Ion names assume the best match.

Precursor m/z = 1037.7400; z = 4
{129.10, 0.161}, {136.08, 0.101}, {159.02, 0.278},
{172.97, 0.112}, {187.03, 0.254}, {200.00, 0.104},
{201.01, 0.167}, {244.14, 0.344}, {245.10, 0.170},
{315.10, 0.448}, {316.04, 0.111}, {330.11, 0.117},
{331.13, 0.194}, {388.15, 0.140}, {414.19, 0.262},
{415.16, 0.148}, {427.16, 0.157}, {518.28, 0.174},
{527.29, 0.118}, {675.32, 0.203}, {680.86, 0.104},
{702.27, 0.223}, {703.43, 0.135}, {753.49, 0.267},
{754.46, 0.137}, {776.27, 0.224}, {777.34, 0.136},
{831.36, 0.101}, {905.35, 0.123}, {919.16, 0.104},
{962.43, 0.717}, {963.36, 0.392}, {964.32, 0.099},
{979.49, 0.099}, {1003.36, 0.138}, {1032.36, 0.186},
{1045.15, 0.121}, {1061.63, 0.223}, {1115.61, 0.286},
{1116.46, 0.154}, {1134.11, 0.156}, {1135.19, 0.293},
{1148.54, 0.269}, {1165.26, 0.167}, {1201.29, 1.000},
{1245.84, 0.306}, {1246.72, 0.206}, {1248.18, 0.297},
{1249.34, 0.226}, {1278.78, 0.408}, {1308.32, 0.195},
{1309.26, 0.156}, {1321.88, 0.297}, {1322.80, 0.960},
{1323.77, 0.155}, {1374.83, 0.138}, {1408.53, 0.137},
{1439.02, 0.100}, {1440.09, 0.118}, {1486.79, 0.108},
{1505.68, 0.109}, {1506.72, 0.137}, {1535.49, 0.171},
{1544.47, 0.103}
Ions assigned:
- y2 +PK, 244.14
- y3 +S, 331.13
- y4 +G, 388.15
- y7 +GMV, 675.32
- y8 +T, 776.27
- y9 +E, 905.35
- y10 +G, 962.43
- y11 +V, 1061.63
- y12 +S, 1148.54
- y14 +PY, 1408.53
- y15 +P, 1505.68
- y15++, 753.49
- y28+++, 1045.15
- y33+++, 1245.84
- y34+++ +V, 1278.78
- b2 +DA, 187.03
- b3 +Q, 315.10
- b4 +V, 414.19
- b5 +L, 527.29
- b26++, 1544.47
- y1-H2O, 129.10
- a2, 159.02
- immonium Y, 136.08
- y8 isotope, 777.34
- y10 isotope, 963.36
Sequences that fit:
1) DAQVLDELMGERTDTFLFHYNFPPYSVGETGMVGSPK (0.99)
Calculated monoisotopic mass: 4146.9343 Da
Explained intensity: 43%
Backbone bonds with an ion: 16 of 36
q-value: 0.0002

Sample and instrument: Digestion protease: trypsin. Spectra from Orbitrap Fusion, fragmentation method HCD. Low-resolution MS/MS; allow 0.5 m/z on fragment masses.